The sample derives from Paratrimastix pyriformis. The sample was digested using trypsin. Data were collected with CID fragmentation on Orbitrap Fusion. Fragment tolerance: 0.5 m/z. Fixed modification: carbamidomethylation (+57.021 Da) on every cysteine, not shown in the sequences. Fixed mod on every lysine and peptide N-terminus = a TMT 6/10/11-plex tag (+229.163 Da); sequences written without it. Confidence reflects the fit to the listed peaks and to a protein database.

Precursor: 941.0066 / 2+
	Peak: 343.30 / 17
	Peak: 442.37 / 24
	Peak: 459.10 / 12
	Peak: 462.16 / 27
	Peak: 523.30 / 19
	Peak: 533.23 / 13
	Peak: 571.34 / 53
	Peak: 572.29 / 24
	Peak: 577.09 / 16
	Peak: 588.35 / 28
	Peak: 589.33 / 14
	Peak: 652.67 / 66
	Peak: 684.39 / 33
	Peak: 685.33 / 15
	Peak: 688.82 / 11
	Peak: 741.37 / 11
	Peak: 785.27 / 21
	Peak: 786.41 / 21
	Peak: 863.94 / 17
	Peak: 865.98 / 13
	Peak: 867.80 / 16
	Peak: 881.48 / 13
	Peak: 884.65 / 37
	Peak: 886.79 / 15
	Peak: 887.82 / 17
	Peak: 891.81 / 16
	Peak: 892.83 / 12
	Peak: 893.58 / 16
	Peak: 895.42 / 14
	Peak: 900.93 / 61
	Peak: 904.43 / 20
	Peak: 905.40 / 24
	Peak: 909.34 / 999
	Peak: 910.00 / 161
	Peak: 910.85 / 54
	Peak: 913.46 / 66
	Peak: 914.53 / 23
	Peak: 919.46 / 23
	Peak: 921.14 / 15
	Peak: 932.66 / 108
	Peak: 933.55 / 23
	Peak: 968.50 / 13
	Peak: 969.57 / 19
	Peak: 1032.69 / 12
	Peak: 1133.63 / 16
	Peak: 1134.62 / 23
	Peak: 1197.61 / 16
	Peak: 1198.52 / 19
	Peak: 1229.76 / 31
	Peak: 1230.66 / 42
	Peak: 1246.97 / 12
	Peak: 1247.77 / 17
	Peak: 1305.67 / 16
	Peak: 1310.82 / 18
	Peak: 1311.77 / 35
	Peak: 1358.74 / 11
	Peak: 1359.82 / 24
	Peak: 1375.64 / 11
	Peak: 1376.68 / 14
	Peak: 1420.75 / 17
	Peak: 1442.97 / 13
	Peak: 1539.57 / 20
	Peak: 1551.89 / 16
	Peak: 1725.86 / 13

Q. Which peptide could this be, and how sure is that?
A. LVELTQSNDEM[Oxidation]K
Confidence in the match: 99%

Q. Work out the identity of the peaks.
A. 442.37 b2; 571.34 b3; 572.29 b3 isotope; 684.39 b4; 685.33 b4 isotope; 785.27 b5; 913.46 b6; 914.53 b6 isotope; 1229.76 b9

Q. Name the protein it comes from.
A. Alpha-actinin A (PAPYR_10900, A0ABQ8U4V7), residues 243 to 254.